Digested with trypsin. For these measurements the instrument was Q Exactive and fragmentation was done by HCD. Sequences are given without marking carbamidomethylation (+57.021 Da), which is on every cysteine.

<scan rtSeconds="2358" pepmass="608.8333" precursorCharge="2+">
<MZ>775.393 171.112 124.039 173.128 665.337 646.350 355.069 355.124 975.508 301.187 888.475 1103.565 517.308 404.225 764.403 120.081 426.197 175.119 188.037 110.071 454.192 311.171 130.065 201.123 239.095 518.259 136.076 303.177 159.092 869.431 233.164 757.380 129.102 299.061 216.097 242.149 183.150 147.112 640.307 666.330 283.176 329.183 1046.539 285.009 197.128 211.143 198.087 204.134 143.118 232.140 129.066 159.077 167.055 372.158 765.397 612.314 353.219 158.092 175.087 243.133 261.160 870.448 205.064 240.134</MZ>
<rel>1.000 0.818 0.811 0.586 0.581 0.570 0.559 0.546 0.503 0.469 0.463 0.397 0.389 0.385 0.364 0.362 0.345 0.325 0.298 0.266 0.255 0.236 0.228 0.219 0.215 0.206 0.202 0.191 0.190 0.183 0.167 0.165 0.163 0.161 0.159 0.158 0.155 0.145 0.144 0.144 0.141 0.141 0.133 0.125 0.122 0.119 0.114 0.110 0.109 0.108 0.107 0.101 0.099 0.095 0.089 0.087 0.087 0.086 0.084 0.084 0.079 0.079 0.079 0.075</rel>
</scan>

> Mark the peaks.
y1 +R	175.119
y2 +G	232.140
y3 +A	303.177
y4 +T	404.225
y5 +L	517.308
y6 +E	646.350
y7 +E	775.393
y8 +L	888.475
y9 +S	975.508
y10 +A	1046.539
y11 +G	1103.565
b2 +LG	171.112
b3 +A	242.149
b4 +S	329.183
y1-17	158.092
y7-18	757.380
b4-18	311.171
a2	143.118
a4	301.187
internal GAS-18	198.087
internal GAS	216.097

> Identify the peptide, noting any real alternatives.
LGASLEELTAGR (confidence 99%)